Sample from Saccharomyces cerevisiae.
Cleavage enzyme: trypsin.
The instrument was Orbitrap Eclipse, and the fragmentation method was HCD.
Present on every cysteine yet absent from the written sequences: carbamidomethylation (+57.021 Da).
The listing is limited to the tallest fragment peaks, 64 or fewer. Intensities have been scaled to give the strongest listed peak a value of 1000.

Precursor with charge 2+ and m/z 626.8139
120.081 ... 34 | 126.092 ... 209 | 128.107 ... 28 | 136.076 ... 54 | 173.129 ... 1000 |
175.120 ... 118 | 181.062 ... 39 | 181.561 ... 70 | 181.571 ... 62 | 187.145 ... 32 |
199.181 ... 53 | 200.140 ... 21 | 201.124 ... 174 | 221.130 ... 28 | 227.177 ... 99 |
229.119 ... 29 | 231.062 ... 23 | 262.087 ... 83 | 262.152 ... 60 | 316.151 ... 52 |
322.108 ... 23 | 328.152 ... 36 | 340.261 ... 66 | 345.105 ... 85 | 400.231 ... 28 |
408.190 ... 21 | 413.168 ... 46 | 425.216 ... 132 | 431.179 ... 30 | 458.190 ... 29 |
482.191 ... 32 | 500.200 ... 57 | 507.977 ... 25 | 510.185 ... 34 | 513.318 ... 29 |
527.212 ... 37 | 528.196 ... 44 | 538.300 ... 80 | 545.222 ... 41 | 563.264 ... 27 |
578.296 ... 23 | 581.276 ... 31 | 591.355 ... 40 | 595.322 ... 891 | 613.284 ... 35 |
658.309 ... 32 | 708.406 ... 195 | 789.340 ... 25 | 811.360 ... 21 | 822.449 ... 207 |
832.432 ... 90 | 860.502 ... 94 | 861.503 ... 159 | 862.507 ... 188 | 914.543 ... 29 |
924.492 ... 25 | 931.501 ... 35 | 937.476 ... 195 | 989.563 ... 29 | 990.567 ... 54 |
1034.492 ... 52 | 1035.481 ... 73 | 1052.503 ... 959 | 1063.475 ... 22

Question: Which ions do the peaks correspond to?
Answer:
* 175.120 = y1
* 262.152 = y2
* 425.216 = y3
* 538.300 = y4
* 595.322 = y5
* 708.406 = y6
* 822.449 = y7
* 937.476 = y8
* 1052.503 = y9
* 201.124 = b2
* 316.151 = b3
* 431.179 = b4
* 545.222 = b5
* 658.309 = b6
* 408.190 = y3-NH3
* 578.296 = y5-NH3
* 1034.492 = y9-H2O
* 1035.481 = y9-NH3
* 413.168 = b4-H2O
* 527.212 = b5-H2O
* 528.196 = b5-NH3
* 173.129 = a2
* 229.119 = ID internal
* 231.062 = DD internal
* 345.105 = DDN internal
* 458.190 = IDDN internal
* 136.076 = imm(Y)

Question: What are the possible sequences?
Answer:
1. SIDDNIGLYSR, probability 99%